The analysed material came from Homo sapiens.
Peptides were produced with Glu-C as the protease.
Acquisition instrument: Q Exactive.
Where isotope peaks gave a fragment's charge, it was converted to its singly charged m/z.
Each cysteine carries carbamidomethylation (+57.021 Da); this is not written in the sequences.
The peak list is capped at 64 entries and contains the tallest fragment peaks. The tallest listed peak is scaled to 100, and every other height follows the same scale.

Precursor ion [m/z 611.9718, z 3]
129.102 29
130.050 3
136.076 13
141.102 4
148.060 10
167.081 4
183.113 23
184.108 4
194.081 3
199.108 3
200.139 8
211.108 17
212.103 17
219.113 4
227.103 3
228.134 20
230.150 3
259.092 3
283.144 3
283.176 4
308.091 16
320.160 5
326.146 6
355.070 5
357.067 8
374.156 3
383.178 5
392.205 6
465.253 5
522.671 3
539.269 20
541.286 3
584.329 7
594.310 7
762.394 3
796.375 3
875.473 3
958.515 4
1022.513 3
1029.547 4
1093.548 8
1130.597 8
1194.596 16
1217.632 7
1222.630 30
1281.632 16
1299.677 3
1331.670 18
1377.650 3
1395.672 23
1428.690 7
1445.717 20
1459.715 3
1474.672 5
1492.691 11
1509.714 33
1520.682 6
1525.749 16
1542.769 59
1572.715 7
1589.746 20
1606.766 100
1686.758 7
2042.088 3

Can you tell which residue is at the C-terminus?
Glutamate [E].

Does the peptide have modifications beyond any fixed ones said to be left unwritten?
Yes, this peptide has oxidation on M9.

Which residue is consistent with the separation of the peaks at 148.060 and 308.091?
The match is cysteine (C) with carbamidomethylation: gap 160.031, residue mass 160.031.

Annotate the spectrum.
130.050: y(1)-H2O | 148.060: y(1) | 184.108: internal-NP-CO | 200.139: a(2) | 211.108: b(2)-NH3 | 212.103: internal-NP | 228.134: b(2) | 308.091: y(2) | 326.146: internal-NPN | 762.394: y(6) | 875.473: y(7) | 958.515: y(8)-CH4SO | 1022.513: y(8) | 1029.547: y(9)-CH4SO | 1093.548: y(9) | 1130.597: y(10)-CH4SO | 1194.596: y(10) | 1217.632: y(11)-CH4SO | 1281.632: y(11) | 1331.670: y(12)-CH4SO | 1377.650: y(12)-H2O | 1395.672: y(12) | 1445.717: y(13)-CH4SO | 1492.691: y(13)-NH3 | 1509.714: y(13) | 1542.769: y(14)-CH4SO | 1589.746: y(14)-NH3 | 1606.766: y(14)

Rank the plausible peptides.
LNPNNSTAM[Oxidation]LRKGICE (prob. 0.99)

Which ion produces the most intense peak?
m/z: 1606.766 | Ion: y(14) | Description: the last 14 residues (PNNSTAMLRKGICE), charge 1+

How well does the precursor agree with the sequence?
The error is +3.4 ppm relative to the theoretical m/z of 611.9697.

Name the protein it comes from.
Protein SGT1 homolog (SUGT1, Q9Y2Z0), residues 74 to 89.